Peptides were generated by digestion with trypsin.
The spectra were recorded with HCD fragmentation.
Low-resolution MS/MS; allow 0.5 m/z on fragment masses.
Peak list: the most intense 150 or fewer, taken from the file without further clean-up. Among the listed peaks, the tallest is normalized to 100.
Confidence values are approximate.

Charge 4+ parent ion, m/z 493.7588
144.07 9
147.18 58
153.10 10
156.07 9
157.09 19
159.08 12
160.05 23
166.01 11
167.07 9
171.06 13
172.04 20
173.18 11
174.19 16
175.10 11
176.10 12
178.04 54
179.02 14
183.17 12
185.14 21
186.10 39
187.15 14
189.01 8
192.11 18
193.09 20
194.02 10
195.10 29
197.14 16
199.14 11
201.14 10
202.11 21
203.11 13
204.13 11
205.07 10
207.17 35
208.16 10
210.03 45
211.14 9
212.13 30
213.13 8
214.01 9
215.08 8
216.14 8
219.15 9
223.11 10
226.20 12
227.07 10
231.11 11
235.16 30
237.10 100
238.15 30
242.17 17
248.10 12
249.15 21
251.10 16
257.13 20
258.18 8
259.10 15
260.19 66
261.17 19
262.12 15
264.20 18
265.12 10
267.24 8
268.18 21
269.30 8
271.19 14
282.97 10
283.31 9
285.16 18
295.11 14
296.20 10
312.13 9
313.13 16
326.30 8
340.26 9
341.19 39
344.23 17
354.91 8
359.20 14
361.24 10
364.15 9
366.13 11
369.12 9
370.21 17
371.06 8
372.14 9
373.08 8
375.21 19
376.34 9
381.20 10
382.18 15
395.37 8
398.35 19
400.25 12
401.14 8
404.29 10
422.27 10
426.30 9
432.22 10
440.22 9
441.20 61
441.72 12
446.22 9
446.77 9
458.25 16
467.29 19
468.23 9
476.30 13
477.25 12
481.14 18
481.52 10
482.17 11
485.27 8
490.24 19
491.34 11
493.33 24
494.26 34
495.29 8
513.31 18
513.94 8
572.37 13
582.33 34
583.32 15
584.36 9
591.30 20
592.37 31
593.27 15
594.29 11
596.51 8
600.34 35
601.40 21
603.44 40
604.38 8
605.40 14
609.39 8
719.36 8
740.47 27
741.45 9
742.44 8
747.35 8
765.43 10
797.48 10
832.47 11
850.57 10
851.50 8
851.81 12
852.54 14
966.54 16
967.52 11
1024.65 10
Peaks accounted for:
- 260.19: y2+
- 147.18: y1+
- 603.44: y5+
- 186.10: b1+
- 600.34: b5+
- 582.33: b5-H2O+
- 740.47: y6+
- 268.18: b2-NH3+
- 398.35: b3+
- 375.21: y3+
- 490.24: y4+
- 513.31: b4+
- 285.16: b2+
- 242.17: y2-H2O+
- 1024.65: y9+
- 741.45: y6+ 13C
- 267.24: b2-H2O+
- 747.35: b6+
- 596.51: y16+++
- 485.27: a4+
First choice: [Carbamidomethyl]-KVLDSFSNGVQHLDDLK
Certainty: 85%
Modifications: carbamidomethylation on the N-terminus
Formula: C86H138N24O29
Calculated monoisotopic mass: 1971.0062 Da
Precursor error: -0.0 ppm
Explained intensity: 20%
Bond coverage: 13 of 16
Precursor neutral mass: 1971.006 Da
Order not shown by the fragments: S7-N8, G9-Q11